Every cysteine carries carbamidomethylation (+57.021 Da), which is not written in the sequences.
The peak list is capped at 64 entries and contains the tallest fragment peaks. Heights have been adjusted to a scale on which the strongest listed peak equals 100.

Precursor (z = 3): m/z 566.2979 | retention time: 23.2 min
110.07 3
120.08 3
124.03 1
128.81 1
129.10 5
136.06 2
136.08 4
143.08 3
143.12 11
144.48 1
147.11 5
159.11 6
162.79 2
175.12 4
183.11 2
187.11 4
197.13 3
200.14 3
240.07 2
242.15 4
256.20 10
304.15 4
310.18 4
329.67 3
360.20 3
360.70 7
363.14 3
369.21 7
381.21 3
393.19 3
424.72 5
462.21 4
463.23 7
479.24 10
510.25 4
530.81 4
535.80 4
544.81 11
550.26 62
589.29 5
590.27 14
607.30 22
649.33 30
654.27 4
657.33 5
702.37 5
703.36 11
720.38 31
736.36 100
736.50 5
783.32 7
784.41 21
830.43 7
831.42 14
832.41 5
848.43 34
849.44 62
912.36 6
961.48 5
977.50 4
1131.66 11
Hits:
1. QNHVQLQISVSNSSR | 0.99
Modifications: none | Molecular formula: C69H117N25O25 | Calculated monoisotopic mass: 1695.8652 Da | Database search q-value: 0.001 | Residues the ladder does not order: Q1-V4, N12-S14
Peak assignments: y7 at 736.36, y8 at 849.44, y5 at 550.26, b6 at 720.38, y6 at 649.33, b5 at 607.30, b7-NH3 at 831.42, b5-NH3 at 590.27, b6-NH3 at 703.36, b4 at 479.24, b7-H2O at 830.43, y4 at 463.23, b6++ at 360.70, internal-SV-CO at 159.11, y8-NH3 at 832.41, b7++ at 424.72, b5-H2O at 589.29, b6-H2O at 702.37, y1 at 175.12, y9 at 977.50, internal-QL at 242.15, b5++ at 304.15, b4-NH3 at 462.21, internal-SV at 187.11, imm H at 110.07, b3-NH3 at 363.14

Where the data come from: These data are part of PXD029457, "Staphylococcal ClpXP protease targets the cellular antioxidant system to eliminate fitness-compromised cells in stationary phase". Source species: Staphylococcus aureus. The digest was prepared with trypsin. Analysis was carried out on Orbitrap Fusion Lumos.